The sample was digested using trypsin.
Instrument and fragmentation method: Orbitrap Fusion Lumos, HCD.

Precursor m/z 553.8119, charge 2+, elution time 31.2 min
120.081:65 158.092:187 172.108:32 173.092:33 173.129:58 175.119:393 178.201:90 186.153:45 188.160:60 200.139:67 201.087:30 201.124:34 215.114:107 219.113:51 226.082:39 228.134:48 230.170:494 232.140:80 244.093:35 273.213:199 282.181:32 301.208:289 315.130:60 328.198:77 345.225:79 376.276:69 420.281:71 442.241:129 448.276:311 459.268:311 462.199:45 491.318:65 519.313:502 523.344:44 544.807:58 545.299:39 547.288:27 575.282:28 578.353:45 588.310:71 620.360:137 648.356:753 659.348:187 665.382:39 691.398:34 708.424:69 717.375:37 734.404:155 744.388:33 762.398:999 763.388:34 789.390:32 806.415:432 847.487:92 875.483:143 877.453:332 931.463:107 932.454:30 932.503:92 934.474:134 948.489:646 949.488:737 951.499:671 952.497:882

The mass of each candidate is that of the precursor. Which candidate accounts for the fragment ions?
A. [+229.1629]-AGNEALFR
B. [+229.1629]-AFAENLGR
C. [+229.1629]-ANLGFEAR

It's B: [+229.1629]-AFAENLGR. For the b and y ions, the match counts are 4 for A, 14 for B and 4 for C.

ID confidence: 99%
Matched peaks: 762.40 = b5; 648.36 = b4; 519.31 = b3; 230.17 = intact tag; 806.42 = y7; 175.12 = y1; 459.27 = y4; 448.28 = b2; 301.21 = b1; 273.21 = a1; 158.09 = y1-NH3; 659.35 = y6; 734.40 = a5; 875.48 = b6; 620.36 = a4; 442.24 = y4-NH3; 215.11 = y2-NH3; 847.49 = a6; 932.50 = b7; 232.14 = y2; 345.23 = y3; 328.20 = y3-NH3; 588.31 = y5; 420.28 = a2; 200.14 = int NL-CO; 120.08 = Imm-F; 491.32 = a3; 315.13 = int AEN; 544.81 = precursor-H2O^2+; 219.11 = int FA; 228.13 = int NL; 462.20 = int FAEN; 545.30 = precursor-NH3^2+; 226.08 = int EN-H2O; 244.09 = int EN; 173.09 = int AE-CO; 744.39 = b5-H2O; 789.39 = y7-NH3; 201.09 = int AE